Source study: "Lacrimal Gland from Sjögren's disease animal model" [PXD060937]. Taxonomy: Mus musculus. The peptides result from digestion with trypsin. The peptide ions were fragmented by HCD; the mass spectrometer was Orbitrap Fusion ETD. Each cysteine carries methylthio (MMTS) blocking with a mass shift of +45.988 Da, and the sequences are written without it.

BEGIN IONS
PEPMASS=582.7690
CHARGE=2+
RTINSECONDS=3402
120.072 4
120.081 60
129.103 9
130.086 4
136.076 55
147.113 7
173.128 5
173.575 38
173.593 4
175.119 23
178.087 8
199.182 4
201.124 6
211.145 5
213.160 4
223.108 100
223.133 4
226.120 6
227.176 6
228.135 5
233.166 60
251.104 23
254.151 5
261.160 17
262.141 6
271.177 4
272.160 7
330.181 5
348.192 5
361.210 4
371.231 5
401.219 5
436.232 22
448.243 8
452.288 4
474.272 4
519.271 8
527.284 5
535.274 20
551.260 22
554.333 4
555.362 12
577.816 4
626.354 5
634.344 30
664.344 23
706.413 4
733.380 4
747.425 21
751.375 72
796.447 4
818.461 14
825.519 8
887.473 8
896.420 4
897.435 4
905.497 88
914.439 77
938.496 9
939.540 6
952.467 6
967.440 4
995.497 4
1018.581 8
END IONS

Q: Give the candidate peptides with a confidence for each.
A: SYYSLDNFR
Posterior probability: 99%

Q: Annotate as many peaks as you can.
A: 175.12 y1 | 436.23 y3 | 551.26 y4 | 664.34 y5 | 751.38 y6 | 914.44 y7 | 251.10 b2 | 223.11 a2 | 173.13 int(SL-28) | 201.12 int(SL) | 120.08 F immonium | 136.08 Y immonium
Probably mixed in: FLSAIVSSVDK [z=2] - 147.11 y1 | 261.16 b2 | 262.14 y2 | 348.19 b3 | 361.21 y3 | 448.24 y4 | 535.27 y5 | 634.34 y6 | 747.43 y7 | 818.46 y8 | 905.50 y9 | 1018.58 y10